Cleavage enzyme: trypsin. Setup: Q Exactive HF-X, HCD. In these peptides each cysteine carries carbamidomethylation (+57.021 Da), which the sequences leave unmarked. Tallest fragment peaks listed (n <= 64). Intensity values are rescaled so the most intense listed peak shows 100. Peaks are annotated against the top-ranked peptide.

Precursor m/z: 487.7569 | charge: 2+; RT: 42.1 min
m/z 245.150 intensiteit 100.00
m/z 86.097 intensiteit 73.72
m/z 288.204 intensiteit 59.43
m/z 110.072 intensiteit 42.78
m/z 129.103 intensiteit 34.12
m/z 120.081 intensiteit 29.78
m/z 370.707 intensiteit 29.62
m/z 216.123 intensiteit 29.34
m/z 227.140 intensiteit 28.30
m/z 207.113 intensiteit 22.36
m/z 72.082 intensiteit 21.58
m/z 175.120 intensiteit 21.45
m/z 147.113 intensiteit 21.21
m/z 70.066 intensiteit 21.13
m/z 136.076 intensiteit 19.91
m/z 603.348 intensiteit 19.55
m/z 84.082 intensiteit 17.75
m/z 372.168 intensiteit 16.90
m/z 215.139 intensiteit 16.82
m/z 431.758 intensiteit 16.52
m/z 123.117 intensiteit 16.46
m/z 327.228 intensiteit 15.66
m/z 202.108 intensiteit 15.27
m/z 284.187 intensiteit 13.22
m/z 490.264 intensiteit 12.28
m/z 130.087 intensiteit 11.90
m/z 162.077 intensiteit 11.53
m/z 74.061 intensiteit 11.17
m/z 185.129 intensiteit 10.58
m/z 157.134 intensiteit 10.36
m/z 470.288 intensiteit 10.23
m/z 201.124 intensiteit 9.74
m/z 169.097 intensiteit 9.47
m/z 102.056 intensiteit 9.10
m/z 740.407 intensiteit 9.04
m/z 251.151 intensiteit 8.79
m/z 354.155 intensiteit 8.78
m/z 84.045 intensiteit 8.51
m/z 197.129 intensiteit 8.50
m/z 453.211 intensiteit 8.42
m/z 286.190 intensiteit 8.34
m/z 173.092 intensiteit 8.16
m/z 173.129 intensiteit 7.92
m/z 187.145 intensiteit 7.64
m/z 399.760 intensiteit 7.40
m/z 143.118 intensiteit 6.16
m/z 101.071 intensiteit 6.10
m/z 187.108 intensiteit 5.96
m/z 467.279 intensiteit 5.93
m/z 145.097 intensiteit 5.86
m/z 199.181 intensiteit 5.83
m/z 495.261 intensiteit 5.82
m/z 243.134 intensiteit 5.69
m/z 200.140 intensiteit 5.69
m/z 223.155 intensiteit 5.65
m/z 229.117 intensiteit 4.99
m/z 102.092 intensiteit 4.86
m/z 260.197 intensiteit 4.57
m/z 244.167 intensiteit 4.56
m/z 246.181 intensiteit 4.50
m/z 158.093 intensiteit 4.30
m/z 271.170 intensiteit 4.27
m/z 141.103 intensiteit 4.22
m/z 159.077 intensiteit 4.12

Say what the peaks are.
{"86.097": "imm. L/I", "110.072": "imm. H", "120.081": "imm. F", "158.093": "y1-NH3", "175.120": "y1", "207.113": "a2", "288.204": "y2", "354.155": "b3-H2O", "370.707": "y6++", "372.168": "b3", "453.211": "HLSD internal", "490.264": "y4", "603.348": "y5", "740.407": "y6"}

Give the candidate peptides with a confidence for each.
1) SFHLSDLR (99%)

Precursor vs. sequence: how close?
Error +1.1 ppm vs. calculated m/z 487.7563.

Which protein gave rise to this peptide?
Sulfotransferase (Esi_0080_0095, D7G7C8), residues 90 to 97.

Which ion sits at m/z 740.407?
At m/z 740.407 the ion is y6, which denotes the last 6 residues (HLSDLR), charge 1+.

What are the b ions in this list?
b3.